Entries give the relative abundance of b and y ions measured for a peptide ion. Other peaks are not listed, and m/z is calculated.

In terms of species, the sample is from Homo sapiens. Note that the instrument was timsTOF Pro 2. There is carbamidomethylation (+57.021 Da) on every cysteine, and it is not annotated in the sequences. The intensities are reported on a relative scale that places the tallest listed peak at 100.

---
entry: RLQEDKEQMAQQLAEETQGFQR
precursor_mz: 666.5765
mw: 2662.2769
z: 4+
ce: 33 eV
mz_array: [303.178, 398.251, 433.212, 450.233, 450.246, 507.267, 514.262, 527.294, 579.782, 589.794, 615.301, 635.326, 642.321, 679.330, 717.852, 736.374, 743.359, 770.416, 799.901, 835.420, 865.416, 899.458, 899.941, 947.442, 964.463, 994.459, 1011.489, 1014.986, 1065.496, 1107.526, 1158.557, 1178.580, 1229.594, 1357.653]
intensity_array: [24, 13, 24, 26, 18, 100, 16, 23, 36, 10, 21, 69, 24, 22, 17, 9, 67, 10, 12, 42, 11, 18, 24, 17, 21, 60, 10, 17, 55, 24, 27, 14, 4, 8]
assignment: ["y2", "b3", "y7^2", "b7^2", "y3", "y4", "b8^2", "b4", "b9^2", "y10^2", "b10^2", "y5", "b5", "b11^2", "y12^2", "y6", "b12^2", "b6", "b13^2", "b14^2", "y7", "b7", "b15^2", "y16^2", "b16^2", "y8", "y17^2", "b17^2", "y9", "b19^2", "b9", "y10", "b10", "b11"]

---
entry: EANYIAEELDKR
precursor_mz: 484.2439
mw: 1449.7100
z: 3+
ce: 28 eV
mz_array: [303.214, 395.209, 418.241, 430.727, 487.269, 531.325, 660.367, 789.410, 860.447, 973.531]
intensity_array: [100, 44, 31, 55, 40, 37, 35, 73, 36, 7]
assignment: ["y2", "y6^2", "y3", "y7^2", "y8^2", "y4", "y5", "y6", "y7", "y8"]

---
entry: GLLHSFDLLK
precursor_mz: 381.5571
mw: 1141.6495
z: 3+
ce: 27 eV
mz_array: [260.197, 373.281, 430.237, 486.779, 488.308, 635.376, 655.356, 722.408, 770.383, 859.467]
intensity_array: [25, 100, 44, 41, 20, 7, 28, 25, 22, 31]
assignment: ["y2", "y3", "y7^2", "y8^2", "y4", "y5", "b6", "y6", "b7", "y7"]

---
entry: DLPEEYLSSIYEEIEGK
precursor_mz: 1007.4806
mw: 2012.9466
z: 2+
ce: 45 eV
mz_array: [584.256, 747.320, 1154.558, 1267.642, 1439.658]
intensity_array: [100, 42, 48, 60, 80]
assignment: ["b5", "b6", "y10", "y11", "b12"]

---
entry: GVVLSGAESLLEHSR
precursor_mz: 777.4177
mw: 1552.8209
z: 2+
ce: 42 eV
mz_array: [256.166, 528.253, 841.453, 970.495, 1098.554, 1185.586, 1298.670, 1397.738]
intensity_array: [100, 80, 59, 79, 23, 61, 59, 51]
assignment: ["b3", "y4", "y7", "y8", "y10", "y11", "y12", "y13"]

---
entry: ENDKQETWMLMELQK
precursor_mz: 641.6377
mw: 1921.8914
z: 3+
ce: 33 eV
mz_array: [388.255, 423.185, 487.215, 516.225, 517.298, 539.775, 581.745, 615.273, 648.339, 744.316, 761.423, 768.329, 782.897, 845.364, 888.900, 892.463, 897.432, 1031.443, 1078.542, 1162.483]
intensity_array: [51, 45, 51, 48, 49, 72, 12, 70, 60, 49, 100, 53, 22, 59, 95, 38, 12, 39, 30, 35]
assignment: ["y3", "b7^2", "b4", "b8^2", "y4", "y8^2", "b9^2", "b5", "y5", "b6", "y6", "b12^2", "y12^2", "b7", "b14^2", "y7", "y14^2", "b8", "y8", "b9"]

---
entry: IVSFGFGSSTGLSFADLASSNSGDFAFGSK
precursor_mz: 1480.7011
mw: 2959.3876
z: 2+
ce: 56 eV
mz_array: [447.260, 651.350, 656.340, 1029.464, 1203.528, 1274.565]
intensity_array: [85, 74, 100, 18, 28, 74]
assignment: ["b4", "b6", "y6", "y10", "y12", "y13"]